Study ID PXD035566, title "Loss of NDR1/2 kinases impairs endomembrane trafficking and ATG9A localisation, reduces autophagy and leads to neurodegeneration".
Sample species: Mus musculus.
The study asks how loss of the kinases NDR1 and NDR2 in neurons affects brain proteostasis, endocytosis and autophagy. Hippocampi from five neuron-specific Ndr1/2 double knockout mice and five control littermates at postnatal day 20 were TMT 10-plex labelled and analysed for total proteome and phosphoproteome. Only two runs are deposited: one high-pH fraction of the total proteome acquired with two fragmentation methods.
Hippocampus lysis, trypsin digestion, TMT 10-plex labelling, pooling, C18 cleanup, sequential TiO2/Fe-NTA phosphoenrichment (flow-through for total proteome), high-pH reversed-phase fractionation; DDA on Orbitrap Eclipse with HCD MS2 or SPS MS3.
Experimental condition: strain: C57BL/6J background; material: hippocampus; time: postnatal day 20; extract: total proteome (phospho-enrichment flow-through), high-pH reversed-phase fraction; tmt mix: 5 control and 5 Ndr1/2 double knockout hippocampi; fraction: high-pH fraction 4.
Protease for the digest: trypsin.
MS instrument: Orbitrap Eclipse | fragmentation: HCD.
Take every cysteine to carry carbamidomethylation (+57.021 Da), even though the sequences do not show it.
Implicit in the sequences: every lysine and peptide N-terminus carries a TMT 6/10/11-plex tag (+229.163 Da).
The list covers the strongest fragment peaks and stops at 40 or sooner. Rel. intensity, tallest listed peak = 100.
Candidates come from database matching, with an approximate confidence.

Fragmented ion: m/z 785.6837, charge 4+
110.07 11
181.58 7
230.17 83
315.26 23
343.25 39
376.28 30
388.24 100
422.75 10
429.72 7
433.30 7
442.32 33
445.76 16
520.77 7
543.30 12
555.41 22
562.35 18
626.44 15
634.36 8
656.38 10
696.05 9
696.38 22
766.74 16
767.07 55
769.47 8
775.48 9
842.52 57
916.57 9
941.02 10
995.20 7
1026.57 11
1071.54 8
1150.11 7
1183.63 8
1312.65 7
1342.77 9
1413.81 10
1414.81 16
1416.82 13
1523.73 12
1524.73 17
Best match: IVLATDPDADRLAVAELQEN(+0.98)GRWK
Confidence: good, 90%
Competing matches: n/a
Molecular formula: C133[13C]8H229N35[15N]2O43; From protein: Glucose 1,6-bisphosphate synthase (Pgm2l1, Q8CAA7); Location: 327-350; Organism: Mus musculus; Precursor neutral mass: 3138.706 Da
Peak assignments:
- 230.17: whole tag
- 315.26: a1
- 343.25: b1
- 376.28: y1
- 388.24: y4²⁺
- 442.32: b2
- 445.76: y5²⁺
- 555.41: b3
- 562.35: y2
- 626.44: b4
- 696.05: y16³⁺
- 766.74: y18³⁺
- 775.48: y4
- 842.52: b6